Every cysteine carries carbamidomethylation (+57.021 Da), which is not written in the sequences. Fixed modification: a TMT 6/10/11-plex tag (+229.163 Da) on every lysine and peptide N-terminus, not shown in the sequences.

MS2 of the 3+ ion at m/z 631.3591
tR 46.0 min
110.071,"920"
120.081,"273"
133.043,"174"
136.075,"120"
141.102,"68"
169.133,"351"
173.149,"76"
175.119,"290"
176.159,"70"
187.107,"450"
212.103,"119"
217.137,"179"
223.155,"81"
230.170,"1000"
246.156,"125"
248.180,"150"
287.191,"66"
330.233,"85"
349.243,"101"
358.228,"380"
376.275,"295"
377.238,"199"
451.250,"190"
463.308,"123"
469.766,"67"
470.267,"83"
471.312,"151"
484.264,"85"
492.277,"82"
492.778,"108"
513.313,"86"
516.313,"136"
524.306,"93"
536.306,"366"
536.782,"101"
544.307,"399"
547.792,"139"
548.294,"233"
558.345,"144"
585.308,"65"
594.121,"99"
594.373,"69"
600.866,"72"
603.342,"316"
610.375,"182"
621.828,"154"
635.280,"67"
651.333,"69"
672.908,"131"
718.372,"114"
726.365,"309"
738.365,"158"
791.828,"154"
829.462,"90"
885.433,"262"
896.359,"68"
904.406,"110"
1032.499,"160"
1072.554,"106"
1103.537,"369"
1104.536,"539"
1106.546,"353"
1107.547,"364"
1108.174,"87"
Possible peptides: {"RAESLN[Deamidated]GNPLFSK": "leaning, 70%"}
Measured neutral mass: 1891.055 Da
Peak assignments: y1 376.275 | y2 463.308 | y3 610.375 | b6++ 451.250 | b8 1072.554 | b8++ 536.782 | b9++ 585.308 | y2-H2O++ 223.155 | F immonium 120.081 | intact tag 230.170

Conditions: Organism: Mus musculus. Recorded for this sample: strain: C57BL/6N; sex: male and female mixed in TMT set. Digest: trypsin. Instrument and fragmentation method: Orbitrap Exploris 240, HCD.